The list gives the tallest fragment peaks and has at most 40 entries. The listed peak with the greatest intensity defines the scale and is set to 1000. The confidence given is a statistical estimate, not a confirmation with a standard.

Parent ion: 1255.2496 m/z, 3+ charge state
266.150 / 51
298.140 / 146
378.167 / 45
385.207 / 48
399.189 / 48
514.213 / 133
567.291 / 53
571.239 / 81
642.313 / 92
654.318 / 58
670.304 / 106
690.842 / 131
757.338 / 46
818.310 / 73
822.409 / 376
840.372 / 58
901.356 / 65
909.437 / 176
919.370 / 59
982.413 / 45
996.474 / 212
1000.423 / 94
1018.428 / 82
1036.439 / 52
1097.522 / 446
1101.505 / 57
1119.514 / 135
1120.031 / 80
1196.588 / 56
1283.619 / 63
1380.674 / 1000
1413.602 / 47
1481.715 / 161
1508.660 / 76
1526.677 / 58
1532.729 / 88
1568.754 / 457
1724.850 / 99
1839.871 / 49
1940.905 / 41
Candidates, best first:
1. TTSDDASGTTVTFELPEATDGVSTPSVTSSPASGSTFR | 90%
Elemental formula: C157H247N41O66
Theoretical neutral mass: 3762.7232 Da
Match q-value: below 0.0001
Protein match: Kelch motif/HYR domain protein (MXAN_6245, Q1CYZ9)
Protein positions: 1232-1269
Taxon: Myxococcus xanthus
Ions assigned:
  298.140 internal PEA
  378.167 internal TFE
  385.207 internal VSTP
  399.189 internal PEAT
  514.213 internal PEATD
  567.291 y5
  642.313 y13^2
  654.318 y6
  690.842 y14^2
  818.310 b9-H2O
  822.409 y8
  909.437 y9
  919.370 b10-H2O
  996.474 y10
  1018.428 b11-H2O
  1036.439 b11
  1097.522 y11
  1196.588 y12
  1283.619 y13
  1380.674 y14
  1413.602 b14
  1481.715 y15
  1508.660 b15-H2O
  1526.677 b15
  1568.754 y16
  1724.850 y18
  1839.871 y19
  1940.905 y20

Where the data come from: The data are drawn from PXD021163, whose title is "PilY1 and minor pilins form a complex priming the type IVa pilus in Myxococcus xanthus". The sample was sourced from Myxococcus xanthus DK 1622. The sample: strain: DK1622 derivative. The peptides come from proteins digested with trypsin. Mass spectrometer: Q Exactive.